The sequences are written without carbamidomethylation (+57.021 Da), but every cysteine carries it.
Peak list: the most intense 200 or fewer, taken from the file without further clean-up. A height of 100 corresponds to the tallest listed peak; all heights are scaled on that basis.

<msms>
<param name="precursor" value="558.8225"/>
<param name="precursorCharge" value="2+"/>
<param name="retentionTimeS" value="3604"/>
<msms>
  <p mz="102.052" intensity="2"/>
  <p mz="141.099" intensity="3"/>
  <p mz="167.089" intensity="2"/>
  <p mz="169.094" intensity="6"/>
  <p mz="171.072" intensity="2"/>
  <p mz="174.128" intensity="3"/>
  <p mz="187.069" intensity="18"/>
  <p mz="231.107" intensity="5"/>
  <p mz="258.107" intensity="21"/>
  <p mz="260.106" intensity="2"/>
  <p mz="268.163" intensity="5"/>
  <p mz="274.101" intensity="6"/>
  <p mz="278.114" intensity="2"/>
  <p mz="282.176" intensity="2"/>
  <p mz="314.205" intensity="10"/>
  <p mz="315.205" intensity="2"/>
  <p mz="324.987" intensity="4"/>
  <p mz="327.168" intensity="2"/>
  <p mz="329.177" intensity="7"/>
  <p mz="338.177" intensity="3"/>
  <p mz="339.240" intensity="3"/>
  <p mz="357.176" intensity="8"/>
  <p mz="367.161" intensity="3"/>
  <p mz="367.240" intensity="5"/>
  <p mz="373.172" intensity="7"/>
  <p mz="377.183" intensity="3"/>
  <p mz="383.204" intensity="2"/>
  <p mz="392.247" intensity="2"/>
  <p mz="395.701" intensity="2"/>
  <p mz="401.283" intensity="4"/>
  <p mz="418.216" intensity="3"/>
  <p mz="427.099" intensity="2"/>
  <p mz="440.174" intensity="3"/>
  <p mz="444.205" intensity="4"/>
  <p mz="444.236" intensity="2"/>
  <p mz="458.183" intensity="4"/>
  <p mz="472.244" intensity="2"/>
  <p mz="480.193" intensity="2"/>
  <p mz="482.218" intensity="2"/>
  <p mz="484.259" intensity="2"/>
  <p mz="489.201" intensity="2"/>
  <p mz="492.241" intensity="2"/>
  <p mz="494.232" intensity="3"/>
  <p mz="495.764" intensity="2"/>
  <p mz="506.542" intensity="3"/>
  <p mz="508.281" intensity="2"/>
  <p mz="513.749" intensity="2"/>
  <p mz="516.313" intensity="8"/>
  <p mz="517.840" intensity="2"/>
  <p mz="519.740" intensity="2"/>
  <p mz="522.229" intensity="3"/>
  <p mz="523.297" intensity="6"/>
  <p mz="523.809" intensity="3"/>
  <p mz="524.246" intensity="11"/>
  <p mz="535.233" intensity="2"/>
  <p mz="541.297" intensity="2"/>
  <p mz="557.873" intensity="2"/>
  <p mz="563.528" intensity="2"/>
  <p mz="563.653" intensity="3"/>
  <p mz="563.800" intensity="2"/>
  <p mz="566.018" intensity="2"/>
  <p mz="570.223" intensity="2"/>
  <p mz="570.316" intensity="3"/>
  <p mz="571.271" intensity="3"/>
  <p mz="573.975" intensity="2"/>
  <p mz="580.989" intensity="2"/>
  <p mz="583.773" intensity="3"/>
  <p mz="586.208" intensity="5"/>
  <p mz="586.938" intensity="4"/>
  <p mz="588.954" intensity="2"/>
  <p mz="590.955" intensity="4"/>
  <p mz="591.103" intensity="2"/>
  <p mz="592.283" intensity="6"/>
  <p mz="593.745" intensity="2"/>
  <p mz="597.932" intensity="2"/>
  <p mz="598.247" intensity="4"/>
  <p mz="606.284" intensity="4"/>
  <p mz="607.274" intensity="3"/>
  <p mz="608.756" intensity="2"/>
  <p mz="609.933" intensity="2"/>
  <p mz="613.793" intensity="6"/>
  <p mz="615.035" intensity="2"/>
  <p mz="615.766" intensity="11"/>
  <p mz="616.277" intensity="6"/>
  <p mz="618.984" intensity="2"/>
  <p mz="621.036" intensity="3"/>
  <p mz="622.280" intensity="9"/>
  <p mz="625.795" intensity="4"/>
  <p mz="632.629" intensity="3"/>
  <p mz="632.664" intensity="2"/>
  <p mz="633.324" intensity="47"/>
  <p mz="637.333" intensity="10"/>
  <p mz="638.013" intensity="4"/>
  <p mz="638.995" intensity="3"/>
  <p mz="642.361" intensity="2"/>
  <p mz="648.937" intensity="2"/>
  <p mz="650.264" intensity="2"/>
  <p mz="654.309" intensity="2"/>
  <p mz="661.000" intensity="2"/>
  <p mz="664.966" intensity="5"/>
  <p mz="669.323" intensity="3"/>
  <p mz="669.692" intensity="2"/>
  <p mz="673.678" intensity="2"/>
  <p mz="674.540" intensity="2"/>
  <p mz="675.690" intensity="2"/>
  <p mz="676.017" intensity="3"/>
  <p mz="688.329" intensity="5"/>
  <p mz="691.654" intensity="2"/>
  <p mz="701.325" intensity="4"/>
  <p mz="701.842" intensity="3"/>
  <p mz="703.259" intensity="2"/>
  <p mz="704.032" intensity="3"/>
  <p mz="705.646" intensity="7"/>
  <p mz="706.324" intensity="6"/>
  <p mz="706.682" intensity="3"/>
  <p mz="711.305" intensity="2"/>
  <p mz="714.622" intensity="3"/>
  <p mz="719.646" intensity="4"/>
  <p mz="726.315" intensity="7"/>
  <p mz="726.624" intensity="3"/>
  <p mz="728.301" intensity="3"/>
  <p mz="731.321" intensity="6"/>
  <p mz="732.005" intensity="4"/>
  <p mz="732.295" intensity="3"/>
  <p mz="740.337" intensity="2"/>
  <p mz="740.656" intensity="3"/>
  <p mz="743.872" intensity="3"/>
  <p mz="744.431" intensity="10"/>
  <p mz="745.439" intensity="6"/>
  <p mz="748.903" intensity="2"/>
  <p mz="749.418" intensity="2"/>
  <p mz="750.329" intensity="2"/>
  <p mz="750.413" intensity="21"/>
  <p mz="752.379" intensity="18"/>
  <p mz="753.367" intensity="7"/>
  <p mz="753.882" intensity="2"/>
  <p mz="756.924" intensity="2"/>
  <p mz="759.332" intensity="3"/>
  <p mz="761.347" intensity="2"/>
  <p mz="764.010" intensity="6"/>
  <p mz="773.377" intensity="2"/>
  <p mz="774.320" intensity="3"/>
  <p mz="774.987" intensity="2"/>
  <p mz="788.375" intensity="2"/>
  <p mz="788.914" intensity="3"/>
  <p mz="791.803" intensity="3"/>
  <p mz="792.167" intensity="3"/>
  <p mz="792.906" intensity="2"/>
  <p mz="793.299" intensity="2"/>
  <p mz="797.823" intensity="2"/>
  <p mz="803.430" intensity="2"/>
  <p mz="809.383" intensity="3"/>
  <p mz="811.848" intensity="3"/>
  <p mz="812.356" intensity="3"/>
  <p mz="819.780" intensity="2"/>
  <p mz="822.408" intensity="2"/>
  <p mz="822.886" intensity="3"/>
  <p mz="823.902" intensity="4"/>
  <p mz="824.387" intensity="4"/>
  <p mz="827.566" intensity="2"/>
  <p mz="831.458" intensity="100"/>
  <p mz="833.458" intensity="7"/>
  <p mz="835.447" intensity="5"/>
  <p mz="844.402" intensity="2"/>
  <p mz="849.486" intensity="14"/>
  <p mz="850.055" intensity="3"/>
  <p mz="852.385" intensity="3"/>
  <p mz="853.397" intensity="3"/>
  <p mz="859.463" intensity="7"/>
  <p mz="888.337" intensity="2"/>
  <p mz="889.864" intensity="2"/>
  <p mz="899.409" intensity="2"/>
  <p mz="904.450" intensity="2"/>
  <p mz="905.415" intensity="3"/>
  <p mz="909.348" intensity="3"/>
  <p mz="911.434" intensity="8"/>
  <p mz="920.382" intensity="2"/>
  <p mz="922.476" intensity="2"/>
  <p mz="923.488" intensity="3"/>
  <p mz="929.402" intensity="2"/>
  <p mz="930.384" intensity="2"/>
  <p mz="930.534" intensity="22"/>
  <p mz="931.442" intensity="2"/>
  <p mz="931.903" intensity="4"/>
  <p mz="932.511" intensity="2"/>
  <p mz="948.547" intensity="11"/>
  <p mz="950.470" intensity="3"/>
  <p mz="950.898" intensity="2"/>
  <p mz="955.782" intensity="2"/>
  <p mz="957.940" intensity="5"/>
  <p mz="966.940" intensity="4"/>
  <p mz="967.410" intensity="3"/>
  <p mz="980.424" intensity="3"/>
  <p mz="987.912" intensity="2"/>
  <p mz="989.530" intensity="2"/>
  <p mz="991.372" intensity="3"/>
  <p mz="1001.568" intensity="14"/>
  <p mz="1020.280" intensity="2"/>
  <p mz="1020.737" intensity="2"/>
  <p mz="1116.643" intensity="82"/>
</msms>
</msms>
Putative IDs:
1) APVVILFSDR [0.99]
Modifications: none | Elemental formula: C52H85N13O14 | Monoisotopic mass: 1115.6339 Da | Matched intensity: 30% | Bonds covered: 7 of 9 | Protein match: Thiol-disulfide isomerase or thioredoxin (CPM_0174, A0A1N5SFS7) | Protein positions: 99-108 | Taxon: Cuniculiplasma divulgatum | Observed mass: 1115.630 Da
Peak assignments: 141.099 is a2 | 169.094 is b2 | 268.163 is b3 | 339.240 is a4 | 367.240 is b4 | 377.183 is y3 | 523.297 is y9^2 | 524.246 is y4 | 637.333 is y5 | 750.413 is y6 | 831.458 is y7-H2O | 849.486 is y7 | 930.534 is y8-H2O | 948.547 is y8 | 1116.643 is parent

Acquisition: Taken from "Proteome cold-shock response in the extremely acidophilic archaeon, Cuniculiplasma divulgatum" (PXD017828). Taxon: Cuniculiplasma divulgatum. Sample conditions: strain: S5 (JCM 30642T); material: cells; medium: modified DSMZ medium 88. The protease used was trypsin.